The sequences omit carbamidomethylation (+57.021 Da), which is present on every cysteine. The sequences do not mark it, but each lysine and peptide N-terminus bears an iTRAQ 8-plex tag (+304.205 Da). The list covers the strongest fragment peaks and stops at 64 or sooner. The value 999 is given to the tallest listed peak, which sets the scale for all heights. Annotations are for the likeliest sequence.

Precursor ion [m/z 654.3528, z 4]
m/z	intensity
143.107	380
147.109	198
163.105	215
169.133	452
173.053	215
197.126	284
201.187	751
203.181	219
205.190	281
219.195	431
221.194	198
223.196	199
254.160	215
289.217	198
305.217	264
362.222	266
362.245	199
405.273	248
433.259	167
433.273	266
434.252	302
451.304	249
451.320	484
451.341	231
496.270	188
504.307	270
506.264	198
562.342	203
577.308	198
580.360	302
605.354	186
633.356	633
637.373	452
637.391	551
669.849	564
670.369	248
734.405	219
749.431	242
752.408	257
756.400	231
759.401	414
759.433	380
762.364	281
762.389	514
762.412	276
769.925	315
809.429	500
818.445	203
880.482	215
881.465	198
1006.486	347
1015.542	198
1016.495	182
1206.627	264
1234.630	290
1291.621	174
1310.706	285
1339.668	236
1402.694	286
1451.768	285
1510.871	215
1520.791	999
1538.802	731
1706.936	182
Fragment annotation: y1 = 451.320; y2 = 580.360; y3 = 637.391; y4 = 752.408; y5 = 809.429; y6 = 880.482; b2 = 433.273; b3 = 504.307; b4 = 633.356; b5 = 762.389; b7 = 1015.542; b10++ = 669.849; b11 = 1451.768; b12 = 1538.802; b13++ = 818.445; y2-H2O = 562.342; y4-H2O = 734.405; b12-H2O = 1520.791; a2 = 405.273; a4 = 605.354; int. PRPPE = 577.308
Call: GAAEEPRPPELSPVAGDGEK
How sure: very high, 99%
Modifications: only the fixed ones | Formula: C99[13C]14H184N30[15N]2O38 | Explained intensity: 40% | Organism: Felis catus | Neutral mass: 2613.382 Da | Order not shown by the fragments: G1-A2, P6-R7, P8-E10

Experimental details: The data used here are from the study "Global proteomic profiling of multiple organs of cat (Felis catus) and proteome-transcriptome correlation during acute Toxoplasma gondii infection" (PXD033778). Taxon: Felis catus. Protease for the digest: trypsin. Mass spectrometer used: TripleTOF 5600.